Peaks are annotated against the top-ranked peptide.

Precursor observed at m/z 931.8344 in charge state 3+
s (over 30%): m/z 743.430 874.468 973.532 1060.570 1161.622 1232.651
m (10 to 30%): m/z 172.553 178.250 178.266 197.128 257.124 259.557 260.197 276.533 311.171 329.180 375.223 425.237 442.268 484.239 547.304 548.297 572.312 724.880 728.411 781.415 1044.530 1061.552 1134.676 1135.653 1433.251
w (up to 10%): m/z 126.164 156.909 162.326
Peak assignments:
ion	m/z
y2+ +LK	260.20
y3+ +D	375.22
y5+ +TA	547.30
y7+ +PV	743.43
y8+ +M	874.47
y9+ +V	973.53
y10+ +S	1060.57
y11+ +T	1161.62
y12+ +A	1232.65
b3+ +QTV	329.18
b4+ +L	442.27
b3-H2O+	311.17
b4-NH3+	425.24
b5-NH3+	572.31
b9-H2O+	1061.55
int. PV	197.13
int. QQ	257.12
int. PVTAD	484.24
Peptide matches:
1) QTVLFFQNTLQQIATSVMPVTADLK 0.90
Theoretical neutral mass: 2792.4783 Da
Error: +1.1 ppm
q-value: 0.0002
Observed mass: 2792.481 Da

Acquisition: Sample details: organism: Saccharomyces cerevisiae. Cleaved with trypsin. Note that fragmentation was by HCD.